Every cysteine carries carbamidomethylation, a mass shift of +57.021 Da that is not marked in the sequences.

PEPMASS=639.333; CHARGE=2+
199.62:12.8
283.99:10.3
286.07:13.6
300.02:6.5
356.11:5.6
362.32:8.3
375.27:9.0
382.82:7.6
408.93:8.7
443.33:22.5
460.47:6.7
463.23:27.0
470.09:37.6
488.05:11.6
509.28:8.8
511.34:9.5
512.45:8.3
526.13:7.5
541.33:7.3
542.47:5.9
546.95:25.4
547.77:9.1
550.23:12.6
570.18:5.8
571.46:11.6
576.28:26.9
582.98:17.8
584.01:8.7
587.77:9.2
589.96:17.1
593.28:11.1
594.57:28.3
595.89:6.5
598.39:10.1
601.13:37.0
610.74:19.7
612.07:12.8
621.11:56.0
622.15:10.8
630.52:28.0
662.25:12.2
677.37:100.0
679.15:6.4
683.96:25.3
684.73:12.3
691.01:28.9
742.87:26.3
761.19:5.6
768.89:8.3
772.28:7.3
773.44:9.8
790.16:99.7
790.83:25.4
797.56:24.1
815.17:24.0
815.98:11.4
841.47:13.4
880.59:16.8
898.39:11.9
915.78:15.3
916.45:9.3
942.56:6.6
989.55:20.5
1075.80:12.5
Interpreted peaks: 300.02 (b3-H2O), 362.32 (y3), 375.27 (b4), 463.23 (y4), 470.09 (b5-H2O), 488.05 (b5), 576.28 (y5), 595.89 (y11++), 601.13 (b6), 630.52 (precursor-H2O++), 677.37 (y6), 772.28 (y7-H2O), 773.44 (y7-NH3), 790.16 (y7), 815.17 (b8), 815.98 (b8 isotope), 898.39 (b9-H2O), 916.45 (b9), 942.56 (y9-H2O)
Assignment: SDDGLLTLTTNK
Match confidence: near certain, 99%
Calculated monoisotopic mass: 1276.6511 Da
Explained intensity: 42%
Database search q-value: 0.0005
Neutral mass: 1276.651 Da

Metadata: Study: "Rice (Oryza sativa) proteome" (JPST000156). The sample was obtained from Oryza sativa. Recorded for this sample: material: undifferentiated cultured cells; extract: tryptic digest; fraction: SCX fraction 2. Peptides were generated by digestion with trypsin. Note that the instrument was LTQ Orbitrap. The fragment scans are low resolution (about ±0.5 m/z).